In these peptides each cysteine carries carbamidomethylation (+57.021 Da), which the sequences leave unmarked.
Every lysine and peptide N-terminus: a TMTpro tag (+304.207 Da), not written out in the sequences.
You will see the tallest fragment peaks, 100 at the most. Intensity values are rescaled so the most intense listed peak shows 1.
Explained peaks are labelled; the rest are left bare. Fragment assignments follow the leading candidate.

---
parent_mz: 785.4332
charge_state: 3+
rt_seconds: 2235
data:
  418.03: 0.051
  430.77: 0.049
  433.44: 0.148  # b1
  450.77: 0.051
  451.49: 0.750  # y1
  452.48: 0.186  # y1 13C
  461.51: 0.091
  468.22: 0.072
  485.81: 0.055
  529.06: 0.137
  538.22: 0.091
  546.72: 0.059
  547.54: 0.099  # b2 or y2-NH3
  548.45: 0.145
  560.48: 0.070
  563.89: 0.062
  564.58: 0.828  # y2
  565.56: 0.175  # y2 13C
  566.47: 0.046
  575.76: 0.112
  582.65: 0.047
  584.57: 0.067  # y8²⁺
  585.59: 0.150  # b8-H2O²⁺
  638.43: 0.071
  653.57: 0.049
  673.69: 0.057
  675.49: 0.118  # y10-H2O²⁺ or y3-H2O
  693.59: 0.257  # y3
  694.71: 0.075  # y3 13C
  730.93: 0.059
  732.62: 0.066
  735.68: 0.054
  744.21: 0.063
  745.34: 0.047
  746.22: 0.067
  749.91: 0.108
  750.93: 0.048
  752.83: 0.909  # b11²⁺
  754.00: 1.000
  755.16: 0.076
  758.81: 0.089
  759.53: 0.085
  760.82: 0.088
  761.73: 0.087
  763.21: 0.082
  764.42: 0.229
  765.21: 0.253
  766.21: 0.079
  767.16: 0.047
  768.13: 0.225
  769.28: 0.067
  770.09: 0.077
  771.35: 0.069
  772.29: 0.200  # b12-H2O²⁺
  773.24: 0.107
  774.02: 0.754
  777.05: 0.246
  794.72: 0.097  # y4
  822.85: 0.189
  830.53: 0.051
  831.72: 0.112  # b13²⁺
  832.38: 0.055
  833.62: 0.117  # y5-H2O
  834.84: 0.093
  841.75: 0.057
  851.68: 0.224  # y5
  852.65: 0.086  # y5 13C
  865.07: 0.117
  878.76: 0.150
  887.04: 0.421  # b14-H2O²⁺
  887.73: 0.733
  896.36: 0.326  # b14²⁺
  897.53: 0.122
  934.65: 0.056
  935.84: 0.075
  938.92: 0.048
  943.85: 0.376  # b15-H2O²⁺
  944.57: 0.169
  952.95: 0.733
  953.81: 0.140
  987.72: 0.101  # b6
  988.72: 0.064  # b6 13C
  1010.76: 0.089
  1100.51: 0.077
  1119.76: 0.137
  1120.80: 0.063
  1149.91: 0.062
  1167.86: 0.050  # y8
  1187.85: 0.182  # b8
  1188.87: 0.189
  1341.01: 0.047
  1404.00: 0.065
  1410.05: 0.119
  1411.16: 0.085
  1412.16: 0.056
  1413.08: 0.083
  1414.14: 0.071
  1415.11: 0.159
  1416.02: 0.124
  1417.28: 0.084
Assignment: QNPNTQSLSQTGTELK
Confidence: very high
Modified residues: only the fixed ones; Chemical formula: C87[13C]14H170N24[15N]4O35; Precursor error: +1.8 ppm; Intensity explained: 38%; Backbone bonds with an ion: 8 of 15; Neutral mass: 2353.278 Da

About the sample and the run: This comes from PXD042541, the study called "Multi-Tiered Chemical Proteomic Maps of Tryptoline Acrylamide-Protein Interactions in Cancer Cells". This one is from Homo sapiens. Conditions of this sample: strain: Ramos; material: cells. The digesting enzyme was trypsin. The method of fragmentation was CID. Fragments were measured at unit resolution, so match them within 0.5 m/z.